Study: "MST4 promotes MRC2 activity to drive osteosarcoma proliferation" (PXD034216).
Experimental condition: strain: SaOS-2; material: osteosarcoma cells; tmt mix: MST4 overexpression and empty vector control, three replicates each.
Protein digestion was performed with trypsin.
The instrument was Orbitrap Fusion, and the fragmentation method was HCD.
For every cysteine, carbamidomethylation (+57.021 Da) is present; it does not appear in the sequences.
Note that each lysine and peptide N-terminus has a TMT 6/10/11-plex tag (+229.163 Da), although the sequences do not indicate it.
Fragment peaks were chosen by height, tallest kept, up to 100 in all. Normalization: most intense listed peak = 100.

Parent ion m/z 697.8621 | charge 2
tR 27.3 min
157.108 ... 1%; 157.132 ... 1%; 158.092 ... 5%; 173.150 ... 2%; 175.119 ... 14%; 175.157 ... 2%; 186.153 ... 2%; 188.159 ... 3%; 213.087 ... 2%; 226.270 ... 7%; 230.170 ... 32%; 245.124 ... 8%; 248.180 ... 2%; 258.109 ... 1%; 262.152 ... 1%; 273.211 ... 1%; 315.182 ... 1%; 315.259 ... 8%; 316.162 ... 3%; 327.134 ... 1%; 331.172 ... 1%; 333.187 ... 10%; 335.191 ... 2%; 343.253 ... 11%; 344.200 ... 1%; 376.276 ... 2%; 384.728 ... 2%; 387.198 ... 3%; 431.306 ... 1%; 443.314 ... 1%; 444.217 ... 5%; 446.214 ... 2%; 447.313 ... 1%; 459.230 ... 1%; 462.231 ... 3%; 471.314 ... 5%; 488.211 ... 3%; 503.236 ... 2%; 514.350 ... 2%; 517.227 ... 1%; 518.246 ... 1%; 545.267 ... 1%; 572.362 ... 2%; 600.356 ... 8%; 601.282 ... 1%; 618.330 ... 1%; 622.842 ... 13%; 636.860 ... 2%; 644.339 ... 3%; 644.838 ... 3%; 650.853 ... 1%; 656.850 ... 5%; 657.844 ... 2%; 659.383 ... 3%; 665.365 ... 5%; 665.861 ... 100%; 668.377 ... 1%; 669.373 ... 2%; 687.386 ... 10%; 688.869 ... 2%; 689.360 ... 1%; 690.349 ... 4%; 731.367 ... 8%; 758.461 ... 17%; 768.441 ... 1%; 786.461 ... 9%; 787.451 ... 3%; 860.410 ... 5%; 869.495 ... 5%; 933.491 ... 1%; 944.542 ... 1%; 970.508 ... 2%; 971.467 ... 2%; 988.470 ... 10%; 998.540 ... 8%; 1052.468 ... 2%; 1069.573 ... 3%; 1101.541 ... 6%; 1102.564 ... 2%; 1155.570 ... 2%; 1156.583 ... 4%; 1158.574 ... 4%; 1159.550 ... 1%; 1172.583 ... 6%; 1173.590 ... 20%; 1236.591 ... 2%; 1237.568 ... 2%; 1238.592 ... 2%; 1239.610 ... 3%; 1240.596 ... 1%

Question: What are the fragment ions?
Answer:
175.119 → y(1) +R
262.152 → y(2) +S
333.187 → y(3) +A
462.231 → y(4) +E
1052.468 → y(9)
343.253 → b(1) +L
471.314 → b(2) +Q
600.356 → b(3) +E
687.386 → b(4) +S
786.461 → b(5) +V
933.491 → b(6) +M(+15.99)
157.108 → y(1)-H2O
158.092 → y(1)-NH3
245.124 → y(2)-NH3
315.182 → y(3)-H2O
316.162 → y(3)-NH3
444.217 → y(4)-H2O
545.267 → y(5)-CH4SO
644.339 → y(6)-CH4SO
731.367 → y(7)-CH4SO
860.410 → y(8)-CH4SO
988.470 → y(9)-CH4SO
669.373 → b(4)-H2O
768.441 → b(5)-H2O
869.495 → b(6)-CH4SO
998.540 → b(7)-CH4SO
1069.573 → b(8)-CH4SO
315.259 → a(1)
443.314 → a(2)
572.362 → a(3)
758.461 → a(5)
665.861 → prec-CH4SO^2
230.170 → tag ion

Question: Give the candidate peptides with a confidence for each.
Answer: LQESVM(+15.99)EASR
Confidence: firm

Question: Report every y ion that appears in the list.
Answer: y1, y2, y3, y4 and y9.